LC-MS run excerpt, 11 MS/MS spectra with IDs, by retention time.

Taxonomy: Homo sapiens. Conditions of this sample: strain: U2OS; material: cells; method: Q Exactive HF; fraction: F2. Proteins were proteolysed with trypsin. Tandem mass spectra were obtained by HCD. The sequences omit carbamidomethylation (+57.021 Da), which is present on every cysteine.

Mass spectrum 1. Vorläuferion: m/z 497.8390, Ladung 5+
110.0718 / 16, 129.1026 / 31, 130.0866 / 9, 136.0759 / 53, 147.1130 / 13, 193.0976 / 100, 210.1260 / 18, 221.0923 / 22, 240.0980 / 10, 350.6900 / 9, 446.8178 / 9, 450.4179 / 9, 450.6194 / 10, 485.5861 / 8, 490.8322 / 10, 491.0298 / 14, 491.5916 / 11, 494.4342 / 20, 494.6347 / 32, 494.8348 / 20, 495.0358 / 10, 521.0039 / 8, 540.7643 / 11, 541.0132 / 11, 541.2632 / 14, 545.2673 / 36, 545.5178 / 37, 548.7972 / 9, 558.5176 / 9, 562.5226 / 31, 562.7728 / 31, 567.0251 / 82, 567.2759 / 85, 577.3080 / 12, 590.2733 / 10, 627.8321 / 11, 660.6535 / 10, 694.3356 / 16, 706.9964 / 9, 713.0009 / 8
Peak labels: {"110.0718": "immonium H", "129.1026": "y1-H2O", "130.0866": "y1-NH3", "136.0759": "immonium Y", "147.1130": "y1", "193.0976": "a2", "221.0923": "b2", "350.6900": "y6++", "494.4342": "p-NH3^5", "494.6347": "p-NH3^5 13C", "494.8348": "p-NH3^5 13C2", "495.0358": "p-NH3^5 13C3", "660.6535": "y16+++", "694.3356": "y17+++"}
ID: GYSPTHREEEYGKNHHNSSKK [probable]
Mods: none | Elemental formula: C105H157N35O36 | Bonds covered: 5 of 20 | Protein match: Filaggrin (FLG, P20930) | Protein positions: 163-183 | Organism: Homo sapiens | Residues whose order the peaks leave open: G1-Y2, S3-P4, H6-H15, H16-K20

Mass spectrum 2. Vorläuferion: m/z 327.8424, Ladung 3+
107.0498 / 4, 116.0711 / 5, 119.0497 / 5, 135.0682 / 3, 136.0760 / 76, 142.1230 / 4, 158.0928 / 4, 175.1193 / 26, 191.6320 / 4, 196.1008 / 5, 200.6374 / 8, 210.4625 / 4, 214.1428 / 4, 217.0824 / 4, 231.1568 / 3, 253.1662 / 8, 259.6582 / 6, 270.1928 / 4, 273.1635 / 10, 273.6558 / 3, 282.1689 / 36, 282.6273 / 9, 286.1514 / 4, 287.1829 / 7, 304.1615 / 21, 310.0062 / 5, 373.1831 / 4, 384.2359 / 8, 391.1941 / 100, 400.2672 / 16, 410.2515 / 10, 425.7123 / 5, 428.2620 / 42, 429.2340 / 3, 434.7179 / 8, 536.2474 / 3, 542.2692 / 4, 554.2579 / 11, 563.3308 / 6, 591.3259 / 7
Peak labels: {"136.0760": "immonium Y", "158.0928": "y1-NH3", "175.1193": "y1", "196.1008": "y3++", "217.0824": "internal SE", "253.1662": "b2-NH3", "270.1928": "b2", "286.1514": "y2-H2O", "304.1615": "y2", "373.1831": "y3-H2O", "391.1941": "y3", "400.2672": "a4", "410.2515": "b4-H2O", "425.7123": "y7-H2O++", "428.2620": "b4", "434.7179": "y7++", "536.2474": "y4-H2O", "554.2579": "y4", "563.3308": "a5", "591.3259": "b5"}
ID: IRGTYSER [secure]
Mods: none | Elemental formula: C41H68N14O14 | Bonds covered: 6 of 7 | Protein match: Laminin subunit gamma-1 (LAMC1, P11047) | Protein positions: 656-663 | Organism: Homo sapiens | Residues whose order the peaks leave open: G3-T4

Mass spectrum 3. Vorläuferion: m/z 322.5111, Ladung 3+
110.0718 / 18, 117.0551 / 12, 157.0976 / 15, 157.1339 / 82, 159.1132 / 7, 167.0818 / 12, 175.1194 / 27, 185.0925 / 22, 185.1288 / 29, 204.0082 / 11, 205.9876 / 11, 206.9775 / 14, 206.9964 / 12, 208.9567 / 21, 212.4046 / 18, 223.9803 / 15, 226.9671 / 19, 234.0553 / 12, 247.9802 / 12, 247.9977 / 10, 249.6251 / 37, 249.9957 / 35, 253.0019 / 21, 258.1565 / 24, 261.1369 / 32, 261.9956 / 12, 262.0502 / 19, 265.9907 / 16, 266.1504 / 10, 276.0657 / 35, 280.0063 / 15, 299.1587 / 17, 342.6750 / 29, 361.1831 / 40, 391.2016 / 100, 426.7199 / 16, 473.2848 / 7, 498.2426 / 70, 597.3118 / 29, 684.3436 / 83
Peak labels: {"110.0718": "immonium H", "157.0976": "internal PS-CO", "157.1339": "a2", "167.0818": "internal PS-H2O", "175.1194": "y1", "185.0925": "internal PS", "185.1288": "b2", "249.6251": "y4++", "261.1369": "y7+++", "299.1587": "y5++", "342.6750": "y6++", "361.1831": "y3", "391.2016": "y7++", "426.7199": "y8++", "498.2426": "y4", "597.3118": "y5", "684.3436": "y6"}
ID: LAPSVHGER [secure]
Mods: none | Elemental formula: C41H68N14O13 | Bonds covered: 7 of 8 | Protein match: Zinc finger protein 777 (ZNF777, Q9ULD5) | Protein positions: 516-524 | Organism: Homo sapiens | Residues whose order the peaks leave open: G7-E8

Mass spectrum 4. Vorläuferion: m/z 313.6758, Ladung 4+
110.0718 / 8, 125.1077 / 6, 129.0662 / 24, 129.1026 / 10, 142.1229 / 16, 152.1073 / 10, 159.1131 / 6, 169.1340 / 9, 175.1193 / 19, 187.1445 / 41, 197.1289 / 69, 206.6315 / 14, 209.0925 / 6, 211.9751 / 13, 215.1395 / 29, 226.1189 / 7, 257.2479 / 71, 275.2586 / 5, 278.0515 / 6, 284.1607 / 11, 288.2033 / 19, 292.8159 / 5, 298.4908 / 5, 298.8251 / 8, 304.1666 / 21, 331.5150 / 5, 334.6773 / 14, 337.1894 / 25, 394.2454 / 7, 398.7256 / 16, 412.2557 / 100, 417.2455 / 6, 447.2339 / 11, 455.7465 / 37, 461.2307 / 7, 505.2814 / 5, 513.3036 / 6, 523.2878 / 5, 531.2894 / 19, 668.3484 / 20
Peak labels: {"110.0718": "immonium H", "175.1193": "y1", "215.1395": "a2", "284.1607": "b5-NH3++", "288.2033": "y2", "304.1666": "y7+++", "334.6773": "y5++", "337.1894": "y8+++", "398.7256": "y6++", "417.2455": "y3", "447.2339": "y7-NH3++", "455.7465": "y7++", "505.2814": "y8++", "531.2894": "y4", "668.3484": "y5"}
ID: EIVNKHNELR [secure]
Mods: none | Elemental formula: C53H90N18O17 | Bonds covered: 8 of 9 | Residues whose order the peaks leave open: E1-I2

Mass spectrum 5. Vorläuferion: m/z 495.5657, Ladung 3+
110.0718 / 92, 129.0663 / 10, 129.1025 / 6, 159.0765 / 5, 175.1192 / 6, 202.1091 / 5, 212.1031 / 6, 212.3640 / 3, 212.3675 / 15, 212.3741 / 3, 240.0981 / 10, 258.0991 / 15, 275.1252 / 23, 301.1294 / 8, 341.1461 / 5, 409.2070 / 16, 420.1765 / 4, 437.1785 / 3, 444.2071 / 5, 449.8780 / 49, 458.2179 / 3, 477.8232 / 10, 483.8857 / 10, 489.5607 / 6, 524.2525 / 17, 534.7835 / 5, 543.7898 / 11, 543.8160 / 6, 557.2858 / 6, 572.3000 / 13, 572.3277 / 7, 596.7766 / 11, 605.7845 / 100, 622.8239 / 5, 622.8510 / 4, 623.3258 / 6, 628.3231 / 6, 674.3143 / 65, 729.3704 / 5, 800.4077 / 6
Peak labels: {"110.0718": "immonium H", "175.1192": "y1", "275.1252": "b2", "301.1294": "internal HY", "409.2070": "y7++", "420.1765": "b3-H2O", "449.8780": "y11+++", "458.2179": "y4-NH3", "489.5607": "p-H2O+++", "524.2525": "y9++", "596.7766": "y10-H2O++", "605.7845": "y10++", "674.3143": "y11++"}
ID: HHYTEGERGWGR [probable]
Mods: none | Elemental formula: C64H89N23O19 | Bonds covered: 5 of 11 | Protein match: Ubiquitin carboxyl-terminal hydrolase 42 (USP42, Q9H9J4) | Protein positions: 1035-1046 | Organism: Homo sapiens | Residues whose order the peaks leave open: T4-E5, G6-G11

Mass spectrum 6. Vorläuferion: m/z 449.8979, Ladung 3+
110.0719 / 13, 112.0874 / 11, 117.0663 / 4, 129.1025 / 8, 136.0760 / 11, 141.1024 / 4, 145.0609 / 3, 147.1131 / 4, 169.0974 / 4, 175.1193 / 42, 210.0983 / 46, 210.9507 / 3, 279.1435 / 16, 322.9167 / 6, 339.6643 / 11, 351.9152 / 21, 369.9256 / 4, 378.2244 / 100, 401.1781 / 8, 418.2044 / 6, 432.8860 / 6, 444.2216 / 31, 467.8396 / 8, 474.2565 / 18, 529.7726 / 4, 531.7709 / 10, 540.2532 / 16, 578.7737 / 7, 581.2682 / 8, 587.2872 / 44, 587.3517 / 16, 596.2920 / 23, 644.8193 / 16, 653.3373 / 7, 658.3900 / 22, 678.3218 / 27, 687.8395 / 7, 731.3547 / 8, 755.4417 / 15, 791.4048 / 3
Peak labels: {"112.0874": "immonium R-NH3", "136.0760": "immonium Y", "175.1193": "y1", "279.1435": "b4++", "339.6643": "y5++", "401.1781": "b3", "418.2044": "y3", "444.2216": "p-NH3+++", "474.2565": "y7++", "529.7726": "b8++", "531.7709": "y8++", "540.2532": "b4-NH3", "578.7737": "b9-NH3++", "581.2682": "y4", "587.2872": "b9++", "596.2920": "y9++", "653.3373": "b5-NH3", "678.3218": "y5", "791.4048": "y6"}
ID: REDRIPYQDR [secure]
Mods: none | Elemental formula: C56H90N20O19 | Bonds covered: 9 of 9 | Protein match: Zinc finger protein 106 (ZNF106, Q9H2Y7) | Protein positions: 105-114 | Organism: Homo sapiens | Residues whose order the peaks leave open: none

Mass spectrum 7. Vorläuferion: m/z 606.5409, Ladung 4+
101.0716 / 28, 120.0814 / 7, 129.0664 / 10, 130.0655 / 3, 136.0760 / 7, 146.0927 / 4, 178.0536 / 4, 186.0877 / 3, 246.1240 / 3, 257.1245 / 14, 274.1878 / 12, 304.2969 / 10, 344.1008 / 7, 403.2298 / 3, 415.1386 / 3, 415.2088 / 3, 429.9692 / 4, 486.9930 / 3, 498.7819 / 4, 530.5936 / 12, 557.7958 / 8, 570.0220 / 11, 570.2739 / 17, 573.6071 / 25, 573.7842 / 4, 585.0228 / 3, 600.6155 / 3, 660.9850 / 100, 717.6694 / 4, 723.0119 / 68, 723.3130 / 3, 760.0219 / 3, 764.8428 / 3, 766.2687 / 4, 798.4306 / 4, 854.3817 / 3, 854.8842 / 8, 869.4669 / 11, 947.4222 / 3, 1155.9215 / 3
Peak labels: {"101.0716": "a2", "129.0664": "b2", "136.0760": "immonium Y", "186.0877": "internal GQ", "257.1245": "b3", "274.1878": "y2", "403.2298": "y3", "530.5936": "y15+++", "573.6071": "y16+++", "573.7842": "y10++", "660.9850": "y18+++", "723.0119": "y19+++"}
ID: AGQWYVETGVADRGGRSDDEVR [probable]
Mods: none | Elemental formula: C101H155N33O37 | Bonds covered: 8 of 21 | Protein match: Zinc finger and BTB domain-containing protein 37 (ZBTB37, Q5TC79) | Protein positions: 217-238 | Organism: Homo sapiens | Residues whose order the peaks leave open: A1-G2, Y5-V6, T8-D12, R13-D19, V21-R22

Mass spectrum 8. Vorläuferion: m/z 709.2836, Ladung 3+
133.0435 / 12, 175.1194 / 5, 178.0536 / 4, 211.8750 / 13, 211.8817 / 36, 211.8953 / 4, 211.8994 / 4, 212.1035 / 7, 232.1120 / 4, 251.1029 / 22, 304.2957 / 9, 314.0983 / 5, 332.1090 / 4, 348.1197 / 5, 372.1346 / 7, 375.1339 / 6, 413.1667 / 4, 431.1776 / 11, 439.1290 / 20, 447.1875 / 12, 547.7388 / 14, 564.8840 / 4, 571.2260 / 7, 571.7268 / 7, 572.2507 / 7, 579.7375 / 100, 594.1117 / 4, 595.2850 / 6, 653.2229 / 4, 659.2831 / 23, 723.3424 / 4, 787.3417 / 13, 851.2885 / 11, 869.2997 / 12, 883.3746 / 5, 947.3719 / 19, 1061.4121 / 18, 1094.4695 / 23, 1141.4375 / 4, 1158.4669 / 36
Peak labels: {"133.0435": "immonium C(cam)", "175.1194": "y1", "212.1035": "internal PN", "251.1029": "a2", "314.0983": "internal DSE-H2O", "332.1090": "internal DSE", "372.1346": "internal PNC", "375.1339": "internal CVD", "431.1776": "internal VDSE", "439.1290": "b3", "547.7388": "y9-CH4SO++", "571.2260": "y9-NH3++", "571.7268": "y9-NH3++ 13C", "572.2507": "y4", "579.7375": "y9++", "595.2850": "y5-CH4SO", "653.2229": "b5", "659.2831": "y5", "723.3424": "y6-CH4SO", "787.3417": "y6", "851.2885": "b7-H2O", "869.2997": "b7", "883.3746": "y7-CH4SO", "947.3719": "y7", "1061.4121": "y8", "1094.4695": "y9-CH4SO", "1141.4375": "y9-NH3", "1158.4669": "y9"}
ID: DYCVDSEVPNCQSSYM(ox)R [secure]
Mods: oxidation on M16 | Elemental formula: C85H128N24O34S3 | Bonds covered: 10 of 16 | Protein match: ETS translocation variant 5 (ETV5, P41161) | Protein positions: 298-314 | Organism: Homo sapiens | Residues whose order the peaks leave open: D1-C3, V4-D5, S6-E7, S14-M16

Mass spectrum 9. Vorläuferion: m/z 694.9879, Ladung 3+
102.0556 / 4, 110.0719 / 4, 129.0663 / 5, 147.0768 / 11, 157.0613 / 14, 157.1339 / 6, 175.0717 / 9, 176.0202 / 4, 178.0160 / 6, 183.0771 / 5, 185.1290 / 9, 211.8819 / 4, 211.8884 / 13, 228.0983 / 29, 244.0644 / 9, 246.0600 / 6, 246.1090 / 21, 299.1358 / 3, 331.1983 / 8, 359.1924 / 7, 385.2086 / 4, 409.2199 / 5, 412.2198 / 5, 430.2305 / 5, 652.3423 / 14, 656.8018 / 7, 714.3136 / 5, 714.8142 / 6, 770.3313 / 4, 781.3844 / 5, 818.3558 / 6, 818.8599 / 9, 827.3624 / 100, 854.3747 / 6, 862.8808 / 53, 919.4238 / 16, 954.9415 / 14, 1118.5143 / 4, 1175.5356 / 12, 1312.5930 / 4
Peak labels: {"102.0556": "immonium E", "110.0719": "immonium H", "147.0768": "a2", "157.0613": "b2-H2O", "157.1339": "internal AL-CO", "175.0717": "b2", "185.1290": "internal AL", "228.0983": "b3-H2O", "246.1090": "b3", "331.1983": "a4", "359.1924": "b4", "409.2199": "y3", "412.2198": "b5-H2O", "430.2305": "b5", "652.3423": "y6", "656.8018": "y12++", "714.3136": "y13++", "714.8142": "y13++ 13C", "781.3844": "y7", "818.3558": "y15-H2O++", "818.8599": "y15-H2O++ 13C", "827.3624": "y15++", "854.3747": "y16-NH3++", "862.8808": "y16++", "919.4238": "y17++", "954.9415": "y18++", "1118.5143": "y10", "1175.5356": "y11", "1312.5930": "y12"}
ID: SSALAPEDHGSSYEGSVSFR [secure]
Mods: none | Elemental formula: C88H131N25O34 | Bonds covered: 11 of 19 | Residues whose order the peaks leave open: P6-E7, S11-Y13, G15-V17, S18-R20

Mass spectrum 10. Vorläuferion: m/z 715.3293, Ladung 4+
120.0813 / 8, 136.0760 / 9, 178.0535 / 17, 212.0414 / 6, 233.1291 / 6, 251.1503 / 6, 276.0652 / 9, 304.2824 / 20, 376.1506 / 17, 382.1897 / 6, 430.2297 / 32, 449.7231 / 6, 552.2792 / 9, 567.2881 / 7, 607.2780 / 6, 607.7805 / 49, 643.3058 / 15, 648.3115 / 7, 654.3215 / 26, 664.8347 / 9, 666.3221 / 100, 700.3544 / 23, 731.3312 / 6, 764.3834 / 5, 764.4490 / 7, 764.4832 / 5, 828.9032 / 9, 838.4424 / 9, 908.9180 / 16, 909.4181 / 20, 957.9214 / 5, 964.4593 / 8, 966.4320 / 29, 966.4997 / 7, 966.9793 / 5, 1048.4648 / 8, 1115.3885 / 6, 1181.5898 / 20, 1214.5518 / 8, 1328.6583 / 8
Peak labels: {"120.0813": "immonium F", "136.0760": "immonium Y", "251.1503": "b2", "276.0652": "internal DC", "376.1506": "internal PYD", "382.1897": "b7++", "430.2297": "y4", "552.2792": "b5", "567.2881": "y5", "648.3115": "b6-H2O", "654.3215": "y6", "664.8347": "y12++", "666.3221": "b6", "700.3544": "y13++", "731.3312": "y19+++", "764.3834": "y14++", "828.9032": "y15++", "838.4424": "y8", "908.9180": "y16++", "909.4181": "b8-NH3", "957.9214": "y17-NH3++", "966.4320": "y17++", "966.4997": "y9", "1181.5898": "y11", "1328.6583": "y12"}
ID: IHTAENPYDCEQAFSQQAISHPGEK with an M+1 precursor [probable]
Mods: only the fixed ones | Elemental formula: C122H181N35O43S | Bonds covered: 16 of 24 | Protein match: Zinc finger protein 90 homolog (ZFP90, Q8TF47) | Protein positions: 471-495 | Organism: Homo sapiens | Residues whose order the peaks leave open: I1-H2, T3-E5, S15-Q16, A18-I19, P22-K25

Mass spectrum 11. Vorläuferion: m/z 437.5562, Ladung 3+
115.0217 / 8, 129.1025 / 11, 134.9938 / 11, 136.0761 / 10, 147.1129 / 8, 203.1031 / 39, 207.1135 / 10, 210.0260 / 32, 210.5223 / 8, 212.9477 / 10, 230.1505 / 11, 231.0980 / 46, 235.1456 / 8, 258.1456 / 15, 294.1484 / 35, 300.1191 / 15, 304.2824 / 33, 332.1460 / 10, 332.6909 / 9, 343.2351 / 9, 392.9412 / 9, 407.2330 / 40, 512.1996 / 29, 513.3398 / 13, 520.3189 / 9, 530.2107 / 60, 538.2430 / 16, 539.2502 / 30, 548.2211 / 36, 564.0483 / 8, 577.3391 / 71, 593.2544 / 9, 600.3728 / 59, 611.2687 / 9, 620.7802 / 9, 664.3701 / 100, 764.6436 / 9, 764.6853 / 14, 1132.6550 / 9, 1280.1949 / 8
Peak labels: {"129.1025": "y1-H2O", "147.1129": "y1", "203.1031": "a2", "230.1505": "y2-CH4SO", "231.0980": "b2", "258.1456": "internal SGL", "294.1484": "y2", "332.1460": "b3", "332.6909": "y6++", "343.2351": "y3-CH4SO", "407.2330": "y3", "513.3398": "y5-CH4SO", "520.3189": "y4", "530.2107": "b5-H2O", "548.2211": "b5", "577.3391": "y5", "600.3728": "y6-CH4SO", "664.3701": "y6"}
ID: TETESVSGLLM(ox)K [secure]
Mods: oxidation on M11 | Elemental formula: C54H95N13O22S | Bonds covered: 9 of 11 | Protein match: E3 ubiquitin-protein ligase Arkadia (RNF111, Q6ZNA4) | Protein positions: 187-198 | Organism: Homo sapiens | Residues whose order the peaks leave open: T1-E2, E4-S5